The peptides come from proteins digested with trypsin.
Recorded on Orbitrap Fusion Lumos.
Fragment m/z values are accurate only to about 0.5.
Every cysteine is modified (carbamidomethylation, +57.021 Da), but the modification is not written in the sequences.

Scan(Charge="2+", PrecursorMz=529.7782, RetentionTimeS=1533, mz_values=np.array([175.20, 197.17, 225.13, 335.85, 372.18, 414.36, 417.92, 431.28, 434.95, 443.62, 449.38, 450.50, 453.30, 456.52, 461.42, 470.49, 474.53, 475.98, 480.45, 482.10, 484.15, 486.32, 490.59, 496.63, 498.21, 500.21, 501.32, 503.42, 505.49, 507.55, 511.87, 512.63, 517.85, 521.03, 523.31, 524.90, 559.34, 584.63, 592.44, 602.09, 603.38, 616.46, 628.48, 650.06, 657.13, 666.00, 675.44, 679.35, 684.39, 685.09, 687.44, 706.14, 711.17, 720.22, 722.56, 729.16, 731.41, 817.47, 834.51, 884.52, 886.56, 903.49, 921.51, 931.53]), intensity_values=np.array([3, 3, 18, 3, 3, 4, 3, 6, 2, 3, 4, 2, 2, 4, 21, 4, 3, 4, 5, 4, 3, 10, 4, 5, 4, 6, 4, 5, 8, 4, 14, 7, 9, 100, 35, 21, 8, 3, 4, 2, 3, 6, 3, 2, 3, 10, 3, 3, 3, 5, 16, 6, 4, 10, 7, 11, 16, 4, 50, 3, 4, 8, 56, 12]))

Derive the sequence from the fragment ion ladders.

Converting the precursor at m/z 529.7782 (2+) to neutral mass gives 1057.542 Da.

Reading from the C-terminal end, the y series starts at water plus a proton (19.018):
y1 175.20: +156.18 = R
y3 431.28: +256.08 = maybe K/Q + K/Q
y4 559.34: +128.06 = K/Q
y5 687.44: +128.10 = K/Q
y6 834.51: +147.07 = F
y7 921.51: +87.00 = S
MH+ - last y ion: 137.04 = H

b series, N-terminal residue first, counted from a proton (1.007):
b2 225.13: +224.12 = a gap (could be H + S, in either order)
b3 372.18: +147.05 = F
b4 500.21: +128.03 = K/Q
b5 628.48: +128.27 = K/Q
b7 884.52: +256.04 = maybe K/Q + K/Q
Taking water and the last b ion from MH+ leaves 156.02 = R

What the steps support is HSF(K/Q)(K/Q)<256.04>R; they leave the rest open.

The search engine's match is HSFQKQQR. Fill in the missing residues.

QQ weighs 256.117, for the gap of 256.04.
Total: 1057.542 Da calculated, 1057.542 Da from the precursor.

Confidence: 99%
Assignments: 175.20 -> y1 | 197.17 -> a2 | 225.13 -> b2 | 372.18 -> b3 | 431.28 -> y3 | 461.42 -> y7^2 | 500.21 -> b4 | 521.03 -> precursor-H2O^2 | 559.34 -> y4 | 628.48 -> b5 | 687.44 -> y5 | 817.47 -> y6-NH3 | 834.51 -> y6 | 884.52 -> b7 | 903.49 -> y7-H2O | 921.51 -> y7